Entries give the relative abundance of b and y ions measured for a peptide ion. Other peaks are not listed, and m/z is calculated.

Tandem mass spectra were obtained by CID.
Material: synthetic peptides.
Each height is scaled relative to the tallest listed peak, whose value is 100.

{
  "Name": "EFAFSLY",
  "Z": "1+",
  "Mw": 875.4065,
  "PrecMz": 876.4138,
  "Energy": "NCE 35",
  "MZ": [277.118, 348.155, 495.224, 529.266, 582.256, 600.303, 695.340],
  "h": [2, 3, 9, 8, 13, 5, 100],
  "label": ["b2", "b3", "b4", "y4", "b5", "y5", "b6"]
}

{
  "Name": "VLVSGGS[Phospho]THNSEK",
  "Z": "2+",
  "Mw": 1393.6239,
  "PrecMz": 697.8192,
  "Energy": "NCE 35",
  "MZ": [213.160, 276.155, 312.228, 363.187, 399.260, 456.282, 459.708, 470.182, 477.230, 498.693, 513.303, 542.209, 591.743, 614.289, 624.766, 680.302, 715.337, 781.349, 882.335, 918.408, 939.357, 996.378, 1032.451, 1083.410, 1119.483, 1182.479, 1248.526],
  "h": [11, 2, 11, 7, 9, 3, 3, 1, 10, 4, 2, 100, 69, 10, 1, 16, 8, 1, 5, 4, 7, 17, 5, 33, 1, 11, 6],
  "label": ["b2", "y2", "b3", "y3", "b4", "b5", "b9²⁺", "y8²⁺", "y4", "y9²⁺", "b6", "y10²⁺", "y11²⁺", "y5", "b12²⁺", "b7", "y6", "b8", "y7", "b9", "y8", "y9", "b10", "y10", "b11", "y11", "b12"]
}

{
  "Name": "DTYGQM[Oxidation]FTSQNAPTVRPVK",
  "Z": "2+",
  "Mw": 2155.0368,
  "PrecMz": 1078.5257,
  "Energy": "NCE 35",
  "MZ": [499.335, 796.504, 867.541, 888.957, 970.488, 981.584, 1005.473, 1021.012, 1109.643, 1196.675, 1297.722, 1360.547, 1444.791, 1813.817],
  "h": [17, 100, 28, 22, 17, 28, 11, 72, 11, 33, 33, 17, 22, 6],
  "label": ["y4", "y7", "y8", "y16²⁺", "y17²⁺", "y9", "b18²⁺", "y18²⁺", "y10", "y11", "y12", "b12", "y13", "b16"]
}

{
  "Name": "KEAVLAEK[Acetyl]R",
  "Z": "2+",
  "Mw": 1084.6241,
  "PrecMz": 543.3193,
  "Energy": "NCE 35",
  "MZ": [175.119, 258.145, 329.182, 345.224, 371.211, 428.250, 456.263, 474.267, 545.304, 612.372, 658.388, 741.414, 757.457, 828.494, 911.520, 957.536],
  "h": [3, 17, 8, 56, 5, 17, 2, 21, 19, 9, 100, 22, 32, 82, 4, 82],
  "label": ["y1", "b2", "b3", "y2", "b7²⁺", "b4", "b8²⁺", "y3", "y4", "b6", "y5", "b7", "y6", "y7", "b8", "y8"]
}

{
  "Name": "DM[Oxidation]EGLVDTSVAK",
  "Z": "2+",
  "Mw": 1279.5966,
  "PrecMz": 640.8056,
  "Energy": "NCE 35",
  "MZ": [218.150, 263.070, 317.218, 392.112, 404.250, 445.253, 449.134, 505.298, 509.774, 562.218, 583.292, 620.325, 661.286, 719.393, 776.313, 832.477, 877.361, 889.499, 964.393, 1018.542, 1063.461, 1134.498],
  "h": [7, 20, 3, 17, 11, 1, 12, 16, 10, 49, 32, 88, 25, 100, 9, 19, 9, 51, 3, 52, 7, 10],
  "label": ["y2", "b2", "y3", "b3", "y4", "y9²⁺", "b4", "y5", "y10²⁺", "b5", "y11²⁺", "y6", "b6", "y7", "b7", "y8", "b8", "y9", "b9", "y10", "b10", "b11"]
}

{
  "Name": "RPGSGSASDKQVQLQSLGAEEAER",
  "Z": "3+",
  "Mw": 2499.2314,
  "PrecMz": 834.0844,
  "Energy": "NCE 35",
  "MZ": [254.161, 304.162, 311.183, 375.199, 398.215, 455.236, 472.233, 481.233, 504.241, 536.263, 542.268, 545.262, 585.797, 601.804, 613.305, 633.284, 649.826, 665.833, 700.337, 704.321, 706.368, 715.368, 761.342, 770.397, 779.397, 813.913, 815.364, 843.444, 870.455, 874.427, 898.966, 900.958, 934.485, 943.459, 944.474, 961.458, 999.006, 1052.019, 1063.527, 1071.518, 1089.517, 1099.046, 1124.046, 1163.567, 1170.586, 1172.572, 1202.601, 1298.645, 1330.660, 1411.729, 1429.728, 1557.787],
  "h": [4, 1, 1, 5, 1, 1, 3, 2, 10, 14, 4, 1, 15, 1, 10, 13, 8, 2, 11, 17, 27, 3, 100, 28, 3, 15, 50, 4, 19, 30, 4, 2, 7, 24, 15, 65, 5, 3, 4, 15, 47, 2, 8, 12, 9, 9, 37, 3, 19, 2, 9, 2],
  "label": ["b2", "y2", "b3", "y3", "b4", "b5", "b10²⁺", "y9²⁺", "y4", "b11²⁺", "b6", "y10²⁺", "b12²⁺", "y11²⁺", "b7", "y5", "b13²⁺", "y12²⁺", "b8", "y6", "b14²⁺", "y13²⁺", "y7", "b15²⁺", "y14²⁺", "b16²⁺", "b9", "y15²⁺", "b17²⁺", "y8", "b18²⁺", "y16²⁺", "b19²⁺", "b10", "y17²⁺", "y9", "b20²⁺", "y20²⁺", "b21²⁺", "b11", "y10", "b22²⁺", "y22²⁺", "b23²⁺", "b12", "y23²⁺", "y11", "b13", "y12", "b14", "y13", "y14"]
}

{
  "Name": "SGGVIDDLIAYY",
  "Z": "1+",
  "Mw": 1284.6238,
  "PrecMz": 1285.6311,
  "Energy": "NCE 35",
  "MZ": [414.235, 529.262, 642.350, 644.289, 757.373, 870.457, 941.494, 985.488, 1104.557],
  "h": [1, 3, 3, 3, 14, 33, 43, 1, 100],
  "label": ["b5", "b6", "y5", "b7", "b8", "b9", "b10", "y8", "b11"]
}

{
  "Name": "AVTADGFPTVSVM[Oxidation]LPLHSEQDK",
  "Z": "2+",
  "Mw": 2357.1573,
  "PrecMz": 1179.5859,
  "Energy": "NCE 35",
  "MZ": [458.225, 519.241, 606.273, 662.314, 700.348, 743.332, 848.932, 856.416, 860.415, 920.469, 922.467, 950.977, 953.469, 959.483, 1008.491, 1044.009, 1046.515, 1049.020, 1066.553, 1094.533, 1106.533, 1144.067, 1145.584, 1213.588, 1292.619, 1312.657, 1399.689, 1405.703, 1498.757, 1599.805, 1615.840, 1696.857, 1752.899, 1839.931, 1843.926, 1900.947, 1968.974],
  "h": [2, 2, 11, 11, 2, 14, 38, 2, 1, 2, 10, 100, 64, 8, 10, 9, 5, 2, 18, 18, 2, 1, 2, 20, 2, 12, 60, 5, 9, 5, 4, 92, 10, 2, 2, 4, 4],
  "label": ["b5", "y4", "y5", "b7", "y12²⁺", "y6", "y15²⁺", "y7", "b9", "b18²⁺", "y16²⁺", "y17²⁺", "y8", "b10", "y18²⁺", "y19²⁺", "b11", "b20²⁺", "y9", "y20²⁺", "b21²⁺", "y21²⁺", "b12", "y10", "b13", "y11", "y12", "b14", "y13", "y14", "b16", "y15", "b17", "b18", "y16", "y17", "b19"]
}